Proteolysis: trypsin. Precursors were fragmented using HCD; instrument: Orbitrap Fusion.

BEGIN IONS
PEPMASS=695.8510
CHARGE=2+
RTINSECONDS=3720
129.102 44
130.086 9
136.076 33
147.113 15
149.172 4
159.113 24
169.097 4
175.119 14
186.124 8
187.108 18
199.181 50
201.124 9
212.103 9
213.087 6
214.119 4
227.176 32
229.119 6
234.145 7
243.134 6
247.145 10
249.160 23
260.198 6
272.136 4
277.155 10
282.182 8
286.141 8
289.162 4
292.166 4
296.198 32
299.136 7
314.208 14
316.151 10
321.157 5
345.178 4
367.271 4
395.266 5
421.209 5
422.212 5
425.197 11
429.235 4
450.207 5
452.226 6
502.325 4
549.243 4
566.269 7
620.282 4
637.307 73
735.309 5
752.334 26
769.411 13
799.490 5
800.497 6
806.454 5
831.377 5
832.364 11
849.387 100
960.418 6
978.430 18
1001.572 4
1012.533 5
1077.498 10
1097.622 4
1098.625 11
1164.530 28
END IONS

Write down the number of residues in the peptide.
12 amino acid residues.

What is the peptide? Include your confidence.
LLSVEPDANYNR 99%

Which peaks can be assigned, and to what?
mz,ion
136.076,Y immonium
159.113,int. SV-CO
169.097,int. SV-H2O
175.119,y1
187.108,int. SV
199.181,a2
201.124,int. LS
213.087,int. PD
227.176,b2
229.119,int. VE
272.136,y2-NH3
289.162,y2
296.198,b3-H2O
314.208,b3
316.151,int. SVE
395.266,b4-H2O
425.197,y7++
429.235,int. LSVE
452.226,y3
549.243,y4-NH3
566.269,y4
620.282,y5-NH3
637.307,y5
735.309,y6-NH3
752.334,y6
831.377,y7-H2O
832.364,y7-NH3
849.387,y7
960.418,y8-H2O
978.430,y8
1077.498,y9
1164.530,y10

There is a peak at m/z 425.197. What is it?
The ion y7++ accounts for m/z 425.197: the last 7 residues (PDANYNR), charge 2+.

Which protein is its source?
glutamate formimidoyltransferase (ftcD, D5RBK0), residues 35 to 46.

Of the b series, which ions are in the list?
b2 and b3.